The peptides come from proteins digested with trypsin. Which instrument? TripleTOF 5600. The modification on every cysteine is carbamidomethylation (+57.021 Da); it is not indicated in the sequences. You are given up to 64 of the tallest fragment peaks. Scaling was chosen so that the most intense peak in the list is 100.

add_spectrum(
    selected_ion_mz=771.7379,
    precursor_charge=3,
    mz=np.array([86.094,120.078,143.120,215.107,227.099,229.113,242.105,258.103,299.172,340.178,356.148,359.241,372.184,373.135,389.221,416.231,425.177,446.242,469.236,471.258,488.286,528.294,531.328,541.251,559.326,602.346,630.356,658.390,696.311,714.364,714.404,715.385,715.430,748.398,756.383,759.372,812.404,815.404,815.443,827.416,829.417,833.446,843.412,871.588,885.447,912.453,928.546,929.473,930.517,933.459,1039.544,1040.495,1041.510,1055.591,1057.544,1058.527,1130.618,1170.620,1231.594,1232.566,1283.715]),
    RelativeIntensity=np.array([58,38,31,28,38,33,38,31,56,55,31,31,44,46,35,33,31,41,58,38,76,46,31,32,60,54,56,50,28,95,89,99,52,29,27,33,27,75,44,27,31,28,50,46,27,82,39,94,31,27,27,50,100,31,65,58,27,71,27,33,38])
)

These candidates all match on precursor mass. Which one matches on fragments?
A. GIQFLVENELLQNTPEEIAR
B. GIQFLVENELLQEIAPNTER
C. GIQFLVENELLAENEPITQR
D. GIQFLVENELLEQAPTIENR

Candidate A, GIQFLVENELLQNTPEEIAR. Per candidate, the matched b and y ions number 10 for A, 8 for B, 7 for C and 7 for D.

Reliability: 0.99
Interpreted peaks: 359.24 y3 +IAR, 488.29 y4 +E, 929.47 y8, 1057.54 y9 +Q, 1170.62 y10 +L, 1283.72 y11 +L, 299.17 b3 +GIQ, 446.24 b4 +F, 559.33 b5 +L, 658.39 b6 +V, 471.26 y4-NH3, 912.45 y8-NH3, 1040.50 y9-NH3, 143.12 a2, 531.33 a5, 356.15 int. PEE, 373.14 int. ENE, 389.22 int. IQF, 86.09 immonium L/I